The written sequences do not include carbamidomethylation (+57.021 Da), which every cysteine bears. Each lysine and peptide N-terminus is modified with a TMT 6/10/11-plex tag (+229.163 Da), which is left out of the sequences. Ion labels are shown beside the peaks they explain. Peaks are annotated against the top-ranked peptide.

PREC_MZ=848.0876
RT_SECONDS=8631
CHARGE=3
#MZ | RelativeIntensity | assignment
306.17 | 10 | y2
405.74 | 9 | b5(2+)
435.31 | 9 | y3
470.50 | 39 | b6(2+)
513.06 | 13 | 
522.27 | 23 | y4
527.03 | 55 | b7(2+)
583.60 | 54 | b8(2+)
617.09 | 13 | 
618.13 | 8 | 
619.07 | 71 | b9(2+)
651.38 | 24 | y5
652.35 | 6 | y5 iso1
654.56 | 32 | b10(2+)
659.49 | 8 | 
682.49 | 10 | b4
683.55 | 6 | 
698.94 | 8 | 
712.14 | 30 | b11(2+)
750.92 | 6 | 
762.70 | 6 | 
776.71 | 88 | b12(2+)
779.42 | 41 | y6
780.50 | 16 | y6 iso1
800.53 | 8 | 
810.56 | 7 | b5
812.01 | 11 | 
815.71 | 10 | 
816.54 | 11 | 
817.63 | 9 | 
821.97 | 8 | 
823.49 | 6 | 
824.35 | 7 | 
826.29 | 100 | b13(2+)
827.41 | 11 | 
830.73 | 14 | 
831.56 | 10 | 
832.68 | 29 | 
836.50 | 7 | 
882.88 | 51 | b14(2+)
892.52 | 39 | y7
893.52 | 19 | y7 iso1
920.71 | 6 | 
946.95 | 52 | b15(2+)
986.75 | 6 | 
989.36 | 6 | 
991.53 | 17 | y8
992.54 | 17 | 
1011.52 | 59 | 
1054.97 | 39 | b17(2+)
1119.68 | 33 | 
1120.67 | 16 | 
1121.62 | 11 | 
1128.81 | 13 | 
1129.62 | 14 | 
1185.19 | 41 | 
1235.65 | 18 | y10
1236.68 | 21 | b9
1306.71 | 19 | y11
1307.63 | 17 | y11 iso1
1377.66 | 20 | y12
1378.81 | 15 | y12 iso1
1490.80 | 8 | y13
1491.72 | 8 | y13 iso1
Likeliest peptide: SMPHQEILAADEVLQESEMR
Match confidence: very high, 99%
Alternatives: none found
Calculated monoisotopic mass: 2541.2406 Da
Precursor mass error: +0.1 ppm
Share of listed intensity explained: 69%
Cleavages seen: 15 of 19
Species: Homo sapiens

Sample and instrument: Sample origin: Homo sapiens. The sample: run type: fraction series; strain: Jurkat; material: cells; health: T-cell acute lymphoblastic leukemia cell line; time: 4 hours; tmt channels: vehicle (DMSO) x3, ALV1 1 µM, ALV2 1 µM; fraction: 12. Protein digestion was performed with trypsin. Fragment spectra were generated by CID and measured on Orbitrap Fusion Lumos. The fragment scans are low resolution (about ±0.5 m/z).